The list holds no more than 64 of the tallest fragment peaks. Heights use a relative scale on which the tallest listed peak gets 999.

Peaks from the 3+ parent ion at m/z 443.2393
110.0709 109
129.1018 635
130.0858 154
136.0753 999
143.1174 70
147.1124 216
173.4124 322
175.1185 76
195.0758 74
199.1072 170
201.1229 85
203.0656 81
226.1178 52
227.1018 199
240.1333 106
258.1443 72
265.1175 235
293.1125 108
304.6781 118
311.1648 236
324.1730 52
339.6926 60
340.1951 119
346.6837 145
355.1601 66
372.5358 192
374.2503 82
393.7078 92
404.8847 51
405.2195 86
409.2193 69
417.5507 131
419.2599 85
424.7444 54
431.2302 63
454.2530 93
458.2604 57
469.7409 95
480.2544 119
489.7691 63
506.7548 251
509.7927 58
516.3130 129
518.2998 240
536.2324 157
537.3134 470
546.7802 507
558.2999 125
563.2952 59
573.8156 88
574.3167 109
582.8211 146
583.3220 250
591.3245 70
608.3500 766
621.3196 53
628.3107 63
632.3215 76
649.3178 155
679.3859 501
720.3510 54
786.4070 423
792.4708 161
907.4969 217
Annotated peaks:
- 129.1018: y1-H2O+
- 130.0858: y1-NH3+
- 136.0753: Y immonium
- 147.1124: y1+
- 201.1229: y2-NH3+
- 240.1333: int. EK-H2O
- 258.1443: int. EK
- 265.1175: a2+
- 293.1125: b2+
- 304.6781: y5++
- 340.1951: y6++
- 374.2503: y3+
- 454.2530: y8++
- 518.2998: y9++
- 536.2324: b4+
- 537.3134: y4+
- 546.7802: b9-H2O++
- 573.8156: y10-H2O++
- 574.3167: y10-H2O++ isotope
- 582.8211: y10++
- 591.3245: y5-NH3+
- 608.3500: y5+
- 621.3196: a5+
- 649.3178: b5+
- 679.3859: y6+
- 720.3510: b6+
- 792.4708: y7+
- 907.4969: y8+
Proposed sequence: YEKDIAAYRAK [confident]
Calculated mass: 1326.6932 Da
Precursor error: +2.2 ppm
Backbone bonds with an ion: 9 of 10
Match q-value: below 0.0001
Order not shown by the fragments: R9-A10

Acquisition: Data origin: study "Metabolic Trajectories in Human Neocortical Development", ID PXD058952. Sample: Homo sapiens. Digested with trypsin. MS/MS on Orbitrap Fusion, fragmentation by HCD.